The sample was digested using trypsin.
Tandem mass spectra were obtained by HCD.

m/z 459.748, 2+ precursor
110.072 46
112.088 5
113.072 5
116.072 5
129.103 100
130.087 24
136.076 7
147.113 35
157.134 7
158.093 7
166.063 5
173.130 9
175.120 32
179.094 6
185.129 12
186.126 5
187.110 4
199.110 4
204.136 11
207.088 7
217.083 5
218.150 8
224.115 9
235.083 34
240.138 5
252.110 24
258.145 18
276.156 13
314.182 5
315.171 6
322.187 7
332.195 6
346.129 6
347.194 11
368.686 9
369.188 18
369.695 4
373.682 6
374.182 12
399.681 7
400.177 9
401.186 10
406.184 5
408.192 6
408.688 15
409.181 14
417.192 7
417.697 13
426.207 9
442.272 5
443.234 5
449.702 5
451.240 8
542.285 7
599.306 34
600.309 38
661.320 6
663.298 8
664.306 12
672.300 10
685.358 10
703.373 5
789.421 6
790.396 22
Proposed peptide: KSEELQGK (prob. 0.98)
Modified residues: none | Chemical formula: C38H67N11O15 | Calculated mass: 917.4818 Da | Bonds covered: 5 of 7 | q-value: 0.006 | Stretches of unproven order: E3-L5
Fragment matches:
129.103	y1-H2O
130.087	y1-NH3
147.113	y1
186.126	y2-H2O
187.110	y2-NH3
199.110	b2-NH3
204.136	y2
314.182	y3-H2O
315.171	y3-NH3
332.195	y3
451.240	p-NH3^2
685.358	y6-H2O
703.373	y6
790.396	y7